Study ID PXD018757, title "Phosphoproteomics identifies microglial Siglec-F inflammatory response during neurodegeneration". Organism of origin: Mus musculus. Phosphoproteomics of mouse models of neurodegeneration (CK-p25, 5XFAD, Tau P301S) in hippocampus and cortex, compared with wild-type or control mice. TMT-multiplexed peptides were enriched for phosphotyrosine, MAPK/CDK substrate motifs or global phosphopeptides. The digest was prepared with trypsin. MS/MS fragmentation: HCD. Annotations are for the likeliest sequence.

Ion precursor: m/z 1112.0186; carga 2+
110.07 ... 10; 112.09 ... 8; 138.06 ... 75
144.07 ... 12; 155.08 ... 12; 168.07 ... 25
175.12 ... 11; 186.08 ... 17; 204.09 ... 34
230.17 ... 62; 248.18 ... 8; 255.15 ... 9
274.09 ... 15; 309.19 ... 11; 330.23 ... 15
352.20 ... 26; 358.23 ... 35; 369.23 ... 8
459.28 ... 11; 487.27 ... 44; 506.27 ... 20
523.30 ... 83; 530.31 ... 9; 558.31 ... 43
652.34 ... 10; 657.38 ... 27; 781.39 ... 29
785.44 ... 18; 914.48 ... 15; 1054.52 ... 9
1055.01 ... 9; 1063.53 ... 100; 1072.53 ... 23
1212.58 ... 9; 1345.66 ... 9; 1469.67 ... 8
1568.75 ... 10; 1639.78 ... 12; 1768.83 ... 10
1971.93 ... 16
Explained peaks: y1 +R at 175.12, y3 +PP at 369.23, y5 +PG at 523.30, y6 +E at 652.34, y7 +E at 781.39, b1 +(tmt)-Q at 358.23, b2 +E at 487.27, b3 +A at 558.31, b4 +V at 657.38, b5 +Q at 785.44, b6 +E at 914.48, y2-NH3 at 255.15, y3-NH3 at 352.20, y5-NH3 at 506.27, a1 at 330.23, a2 at 459.28, a3 at 530.31, internal PG at 155.08, R-NH3 immonium at 112.09, intact tag at 230.17
Candidate: (tmt)-QEAVQEVS(ph)FDEEPGPPR [99%]
Modifications: a TMT 6/10/11-plex tag on the N-terminus and phosphorylation on S8 | Theoretical neutral mass: 2222.0095 Da | Precursor mass error: +5.9 ppm | Bonds covered: 11 of 16 | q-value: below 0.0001 | From protein: Microtubule-associated serine/threonine-protein kinase 3 (Mast3, Q3U214) | Protein's organism: Mus musculus | Residues whose order the peaks leave open: V7-D10, P13-G14